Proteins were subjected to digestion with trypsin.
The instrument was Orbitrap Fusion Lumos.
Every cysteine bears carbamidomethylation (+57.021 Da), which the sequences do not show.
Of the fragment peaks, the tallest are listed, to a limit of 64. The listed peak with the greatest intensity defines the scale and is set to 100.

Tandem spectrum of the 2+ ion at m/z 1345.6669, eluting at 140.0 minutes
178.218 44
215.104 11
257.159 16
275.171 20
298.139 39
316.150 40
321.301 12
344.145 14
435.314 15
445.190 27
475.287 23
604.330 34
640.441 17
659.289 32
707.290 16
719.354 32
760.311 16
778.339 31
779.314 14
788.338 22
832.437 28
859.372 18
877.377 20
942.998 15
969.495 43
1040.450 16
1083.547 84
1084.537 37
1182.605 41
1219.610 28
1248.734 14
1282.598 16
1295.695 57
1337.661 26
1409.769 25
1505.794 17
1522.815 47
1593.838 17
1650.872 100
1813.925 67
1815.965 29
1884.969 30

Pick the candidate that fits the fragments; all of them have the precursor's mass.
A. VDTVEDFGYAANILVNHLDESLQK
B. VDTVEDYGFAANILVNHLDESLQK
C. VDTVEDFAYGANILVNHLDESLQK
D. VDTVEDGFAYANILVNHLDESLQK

Option C. Matched b and y ions by option: 16 for A, 14 for B, 20 for C and 14 for D.

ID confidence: 99%
Ion assignments:
215.104	b2
257.159	y2-H2O
275.171	y2
298.139	b3-H2O
316.150	b3
344.145	int(VED)
445.190	int(DTVE)
475.287	y4
604.330	y5
659.289	b6
719.354	y6
788.338	b7-H2O
832.437	y7
859.372	b8-H2O
877.377	b8
942.998	y17++
969.495	y8
1040.450	b9
1083.547	y9
1182.605	y10
1295.695	y11
1505.794	y13-NH3
1522.815	y13
1593.838	y14
1650.872	y15
1813.925	y16
1884.969	y17